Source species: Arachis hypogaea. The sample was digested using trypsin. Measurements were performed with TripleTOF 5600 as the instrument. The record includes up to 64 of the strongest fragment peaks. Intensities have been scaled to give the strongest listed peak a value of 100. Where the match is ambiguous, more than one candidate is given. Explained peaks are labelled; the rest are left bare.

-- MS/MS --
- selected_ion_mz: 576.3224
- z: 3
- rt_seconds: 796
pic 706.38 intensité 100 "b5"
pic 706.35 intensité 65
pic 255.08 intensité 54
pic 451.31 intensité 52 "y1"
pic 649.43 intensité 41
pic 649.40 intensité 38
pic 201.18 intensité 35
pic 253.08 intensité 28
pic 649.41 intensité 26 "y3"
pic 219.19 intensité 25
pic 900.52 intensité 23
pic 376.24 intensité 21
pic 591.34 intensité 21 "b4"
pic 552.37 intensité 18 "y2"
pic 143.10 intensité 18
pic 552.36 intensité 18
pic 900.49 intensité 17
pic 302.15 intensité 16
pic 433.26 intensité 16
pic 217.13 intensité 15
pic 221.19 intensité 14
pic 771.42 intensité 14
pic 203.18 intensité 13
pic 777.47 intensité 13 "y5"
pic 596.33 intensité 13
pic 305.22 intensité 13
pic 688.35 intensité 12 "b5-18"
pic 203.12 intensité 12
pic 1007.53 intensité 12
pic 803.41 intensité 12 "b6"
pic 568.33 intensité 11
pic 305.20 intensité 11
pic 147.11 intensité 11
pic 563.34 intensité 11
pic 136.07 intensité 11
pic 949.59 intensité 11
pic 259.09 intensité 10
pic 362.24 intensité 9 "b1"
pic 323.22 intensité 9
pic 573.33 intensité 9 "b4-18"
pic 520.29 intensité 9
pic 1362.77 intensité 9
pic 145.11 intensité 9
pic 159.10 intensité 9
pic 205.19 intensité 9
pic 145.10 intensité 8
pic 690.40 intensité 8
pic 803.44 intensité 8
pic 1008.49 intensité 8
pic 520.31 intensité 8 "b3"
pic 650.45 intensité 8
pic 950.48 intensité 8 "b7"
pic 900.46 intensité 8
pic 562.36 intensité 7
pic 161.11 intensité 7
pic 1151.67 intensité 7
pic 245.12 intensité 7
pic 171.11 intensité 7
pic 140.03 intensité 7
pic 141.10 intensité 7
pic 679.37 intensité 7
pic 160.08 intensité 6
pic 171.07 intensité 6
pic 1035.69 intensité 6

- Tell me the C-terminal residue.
  K, lysine.

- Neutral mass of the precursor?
  Neutral mass = 3 × (m/z − 1.00728) = 1725.945 Da.

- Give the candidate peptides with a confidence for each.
  [iTRAQ8plex]-GTGADPFGAPTK[iTRAQ8plex] (firm)

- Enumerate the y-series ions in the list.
  y1, y2, y3 and y5.

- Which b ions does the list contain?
  b1, b3, b4, b5, b6 and b7.